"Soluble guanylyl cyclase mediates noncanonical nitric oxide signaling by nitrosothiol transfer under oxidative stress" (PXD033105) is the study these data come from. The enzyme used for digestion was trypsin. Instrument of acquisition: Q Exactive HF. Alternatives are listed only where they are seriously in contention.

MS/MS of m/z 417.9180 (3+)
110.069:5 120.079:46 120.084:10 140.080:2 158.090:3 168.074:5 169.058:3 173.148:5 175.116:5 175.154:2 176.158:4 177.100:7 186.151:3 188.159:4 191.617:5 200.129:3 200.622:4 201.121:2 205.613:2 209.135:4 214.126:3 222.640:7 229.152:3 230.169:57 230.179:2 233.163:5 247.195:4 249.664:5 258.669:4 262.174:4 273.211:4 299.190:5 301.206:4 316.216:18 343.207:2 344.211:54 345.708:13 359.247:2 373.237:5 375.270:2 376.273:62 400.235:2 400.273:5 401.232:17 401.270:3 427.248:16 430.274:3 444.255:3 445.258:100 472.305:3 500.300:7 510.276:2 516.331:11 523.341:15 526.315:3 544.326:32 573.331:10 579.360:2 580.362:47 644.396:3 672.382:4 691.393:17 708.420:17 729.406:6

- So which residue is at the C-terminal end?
  K, lysine.

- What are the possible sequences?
  [TMT6plex]-NTVQGFK[TMT6plex] [0.99]

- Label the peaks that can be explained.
  120.08	immonium F
201.12	int TV
230.17	intact tag
262.17	y2^2
316.22	a1
344.21	b1
359.25	y1-NH3
376.27	y1
427.25	b2-H2O
445.26	b2
516.33	a3
523.34	y2
526.32	b3-H2O
544.33	b3
580.36	y3
672.38	b4
691.39	y4-NH3
708.42	y4
729.41	b5

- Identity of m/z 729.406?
  At m/z 729.406 the ion is b5, which denotes the first 5 residues (NTVQG), charge 1+.

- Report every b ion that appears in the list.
  b1, b2, b3, b4 and b5.